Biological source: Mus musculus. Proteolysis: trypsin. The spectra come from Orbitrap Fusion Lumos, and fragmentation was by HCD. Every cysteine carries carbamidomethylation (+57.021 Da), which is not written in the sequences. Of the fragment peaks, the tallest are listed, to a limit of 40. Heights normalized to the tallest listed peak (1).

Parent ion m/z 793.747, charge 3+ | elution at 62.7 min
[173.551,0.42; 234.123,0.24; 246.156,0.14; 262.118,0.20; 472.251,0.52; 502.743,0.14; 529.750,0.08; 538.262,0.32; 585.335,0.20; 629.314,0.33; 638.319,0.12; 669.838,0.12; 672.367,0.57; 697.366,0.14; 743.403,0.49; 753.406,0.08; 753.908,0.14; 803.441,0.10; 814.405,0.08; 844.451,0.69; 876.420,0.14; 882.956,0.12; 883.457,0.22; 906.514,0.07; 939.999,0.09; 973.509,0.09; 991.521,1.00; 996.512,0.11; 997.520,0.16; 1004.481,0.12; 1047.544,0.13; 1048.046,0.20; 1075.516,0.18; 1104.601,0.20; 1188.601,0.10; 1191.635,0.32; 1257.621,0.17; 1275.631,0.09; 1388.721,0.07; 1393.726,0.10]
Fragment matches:
246.156 y(2)+
472.251 y(4)+
585.335 y(5)+
672.367 y(6)+
743.403 y(7)+
844.451 y(8)+
991.521 y(9)+
1104.601 y(10)+
1191.635 y(11)+
262.118 b(2)+
876.420 b(8)+
1004.481 b(9)+
502.743 b(9)++
1075.516 b(10)+
538.262 b(10)++
1188.601 b(11)+
1275.631 b(12)+
638.319 b(12)++
1388.721 b(13)+
973.509 y(9)-H2O+
529.750 b(10)-NH3++
1257.621 b(12)-H2O+
629.314 b(12)-H2O++
234.123 a(2)+
Sequence: NFSGKDNIQALSIFTASLPEAR, 99%
Mods: none | Calculated mass: 2378.2230 Da | Bonds covered: 13 of 21 | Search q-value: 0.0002 | Source protein: E3 ubiquitin-protein ligase RNF213 (Rnf213, E9Q555) | Location: 2947-2968 | Measured neutral mass: 2378.219 Da | Order not fixed by the main ion series: N1-F2, S3-I8, P19-E20, A21-R22